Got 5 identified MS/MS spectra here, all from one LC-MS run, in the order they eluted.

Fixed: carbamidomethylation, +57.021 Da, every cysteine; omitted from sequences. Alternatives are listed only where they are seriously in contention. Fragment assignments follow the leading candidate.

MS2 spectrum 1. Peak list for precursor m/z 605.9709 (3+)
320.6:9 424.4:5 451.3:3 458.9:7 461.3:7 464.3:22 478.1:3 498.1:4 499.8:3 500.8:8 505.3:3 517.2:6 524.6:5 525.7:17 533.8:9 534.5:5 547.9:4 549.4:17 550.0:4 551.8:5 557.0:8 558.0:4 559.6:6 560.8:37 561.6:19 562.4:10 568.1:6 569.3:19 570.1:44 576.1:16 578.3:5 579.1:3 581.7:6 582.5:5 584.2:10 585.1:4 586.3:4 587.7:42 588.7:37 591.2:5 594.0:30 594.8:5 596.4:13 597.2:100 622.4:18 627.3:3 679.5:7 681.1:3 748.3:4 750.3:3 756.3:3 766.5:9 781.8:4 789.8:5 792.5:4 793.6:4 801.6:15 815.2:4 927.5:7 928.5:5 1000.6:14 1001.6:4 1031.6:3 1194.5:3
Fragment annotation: 424.4 is y4; 461.3 is b8++; 525.7 is b9++ or y5; 569.3 is b10++; 622.4 is y6; 679.5 is y7; 766.5 is y8; 792.5 is b7; 801.6 is y15++; 1194.5 is b11
Putative IDs: {"DVGR[Label:13C(6)]PNFEESGPTSVGR[Label:13C(6)]": 0.99}
Modified residues: a heavy SILAC label on R4 and a heavy SILAC label on R17
Protein's organism: Mus musculus

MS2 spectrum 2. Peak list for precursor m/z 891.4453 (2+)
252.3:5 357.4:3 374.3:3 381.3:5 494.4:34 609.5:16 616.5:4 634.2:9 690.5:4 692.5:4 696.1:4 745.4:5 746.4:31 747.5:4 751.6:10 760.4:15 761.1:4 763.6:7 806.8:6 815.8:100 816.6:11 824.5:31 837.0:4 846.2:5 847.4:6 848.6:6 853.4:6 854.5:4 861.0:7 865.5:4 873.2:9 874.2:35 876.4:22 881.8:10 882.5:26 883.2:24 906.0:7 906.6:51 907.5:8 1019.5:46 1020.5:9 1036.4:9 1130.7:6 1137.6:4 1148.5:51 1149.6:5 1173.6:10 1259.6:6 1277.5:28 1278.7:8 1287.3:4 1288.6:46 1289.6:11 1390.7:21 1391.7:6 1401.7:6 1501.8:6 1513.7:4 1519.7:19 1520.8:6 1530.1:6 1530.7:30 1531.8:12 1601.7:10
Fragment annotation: 252.3 is y2; 374.3 is b3-H2O; 381.3 is y3; 494.4 is y4; 609.5 is y5; 634.2 is b5; 745.4 is b6-H2O; 746.4 is y6; 747.5 is y6 13C; 751.6 is y12-H2O++; 760.4 is y12++; 824.5 is y13++; 876.4 is b7; 882.5 is precursor-H2O++; 906.6 is y7; 907.5 is y7 13C; 1019.5 is y8; 1020.5 is y8 13C; 1036.4 is b8; 1130.7 is y9-H2O; 1148.5 is y9; 1149.6 is y9 13C; 1173.6 is b9; 1259.6 is y10-H2O; 1277.5 is y10; 1278.7 is y10 13C; 1288.6 is b10; 1289.6 is b10 13C; 1390.7 is y11; 1391.7 is y11 13C; 1401.7 is b11; 1501.8 is y12-H2O; 1513.7 is b12-NH3; 1519.7 is y12; 1520.8 is y12 13C; 1530.7 is b12; 1531.8 is b12 13C; 1601.7 is b13
Putative IDs: {"K[Label:13C(6)]QELEEICHDLEAR[Label:13C(6)]": 0.99}
Modified residues: a heavy SILAC label on K1 and a heavy SILAC label on R14
Protein's organism: Mus musculus

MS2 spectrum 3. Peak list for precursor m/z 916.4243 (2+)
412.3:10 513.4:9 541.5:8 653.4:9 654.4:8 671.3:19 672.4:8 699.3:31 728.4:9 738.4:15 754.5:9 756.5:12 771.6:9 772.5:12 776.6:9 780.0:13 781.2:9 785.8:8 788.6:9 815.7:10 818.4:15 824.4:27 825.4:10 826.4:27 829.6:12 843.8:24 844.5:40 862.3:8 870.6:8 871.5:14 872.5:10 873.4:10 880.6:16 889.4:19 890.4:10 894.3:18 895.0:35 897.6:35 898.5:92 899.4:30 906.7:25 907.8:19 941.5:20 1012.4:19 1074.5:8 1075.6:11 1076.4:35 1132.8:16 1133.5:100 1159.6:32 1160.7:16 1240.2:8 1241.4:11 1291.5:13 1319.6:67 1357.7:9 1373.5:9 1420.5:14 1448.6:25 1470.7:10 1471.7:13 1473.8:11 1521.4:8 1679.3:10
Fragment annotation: 412.3 is y4; 671.3 is a6; 699.3 is b6; 728.4 is a7; 780.0 is y13-H2O++; 824.4 is y14++; 1076.4 is y9; 1133.5 is y10; 1291.5 is b11; 1319.6 is y11; 1420.5 is b12; 1448.6 is y12; 1521.4 is b13
Putative IDs: {"ALAQEWGCPFMETSAK[Label:13C(6)]": 0.99}
Modified residues: a heavy SILAC label on K16
Protein's organism: Mus musculus

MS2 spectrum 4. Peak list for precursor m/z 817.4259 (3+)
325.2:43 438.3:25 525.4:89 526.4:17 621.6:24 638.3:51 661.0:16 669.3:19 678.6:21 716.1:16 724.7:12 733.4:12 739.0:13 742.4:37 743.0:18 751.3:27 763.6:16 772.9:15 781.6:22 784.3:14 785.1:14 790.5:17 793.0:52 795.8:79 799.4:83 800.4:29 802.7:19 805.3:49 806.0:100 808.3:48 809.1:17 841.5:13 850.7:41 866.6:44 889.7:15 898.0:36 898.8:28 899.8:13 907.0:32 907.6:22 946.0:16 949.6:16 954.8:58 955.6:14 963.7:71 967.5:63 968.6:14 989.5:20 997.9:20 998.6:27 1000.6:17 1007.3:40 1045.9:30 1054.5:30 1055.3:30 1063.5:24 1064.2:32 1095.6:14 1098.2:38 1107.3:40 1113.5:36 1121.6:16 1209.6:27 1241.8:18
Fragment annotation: 325.2 is y3; 438.3 is y4; 525.4 is y5; 526.4 is y5 13C; 621.6 is b11++; 638.3 is y6; 669.3 is y12++ or b12-H2O++; 678.6 is b12++; 733.4 is y7-H2O or b13-H2O++; 742.4 is b13++; 790.5 is y14++; 793.0 is b14++; 850.7 is b15++; 866.6 is y8; 898.0 is b16-H2O++; 907.0 is b16++; 963.7 is b17++; 967.5 is y9; 968.6 is y9 13C; 997.9 is b18-H2O++; 1007.3 is b18++; 1054.5 is b19-H2O++; 1063.5 is b19++; 1095.6 is y10; 1107.3 is b20++; 1113.5 is b10; 1209.6 is y11
Putative IDs: {"LSVFHGETEIQNQTDLLSLSGR[Label:13C(6)]": 0.99}
Modified residues: a heavy SILAC label on R22
Protein's organism: Mus musculus

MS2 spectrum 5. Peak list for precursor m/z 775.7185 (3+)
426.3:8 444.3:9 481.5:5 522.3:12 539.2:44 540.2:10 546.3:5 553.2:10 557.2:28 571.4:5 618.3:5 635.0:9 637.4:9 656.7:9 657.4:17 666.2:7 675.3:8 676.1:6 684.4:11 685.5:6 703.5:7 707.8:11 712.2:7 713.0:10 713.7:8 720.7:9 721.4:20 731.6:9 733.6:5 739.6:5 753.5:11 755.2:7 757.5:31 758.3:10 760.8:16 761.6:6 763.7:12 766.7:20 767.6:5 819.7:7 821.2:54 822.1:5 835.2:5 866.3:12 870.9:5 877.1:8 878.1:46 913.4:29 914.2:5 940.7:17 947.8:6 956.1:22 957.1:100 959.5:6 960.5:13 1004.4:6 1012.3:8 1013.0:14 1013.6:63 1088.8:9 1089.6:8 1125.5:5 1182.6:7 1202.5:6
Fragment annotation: 571.4 is b6; 657.4 is y5 or y10++; 684.4 is b7; 685.5 is b7 13C; 721.4 is y11++; 753.5 is b8-H2O; 821.2 is y13++; 835.2 is b15++; 878.1 is y14++; 913.4 is y15++; 957.1 is y16++; 1013.6 is y17++; 1182.6 is y9-NH3
Putative IDs: {"DALLSALSIQNYHLECNETK[Label:13C(6)]": 0.90}
Modified residues: a heavy SILAC label on K20
Protein's organism: Mus musculus

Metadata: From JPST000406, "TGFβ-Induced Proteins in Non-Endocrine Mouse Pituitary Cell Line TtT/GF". Source organism: Mus musculus. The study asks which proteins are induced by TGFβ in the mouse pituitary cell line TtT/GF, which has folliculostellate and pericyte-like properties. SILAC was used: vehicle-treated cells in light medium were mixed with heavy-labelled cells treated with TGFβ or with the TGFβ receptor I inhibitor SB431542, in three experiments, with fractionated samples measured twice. Conditions of this sample: strain: TtT/GF; material: cultured cells; silac mix: vehicle (light) and SB431542 TGFβ receptor I inhibitor (heavy); fraction: fraction 4. The peptides come from proteins digested with trypsin. MS instrument: LTQ Orbitrap. Fragment m/z values are accurate only to about 0.5.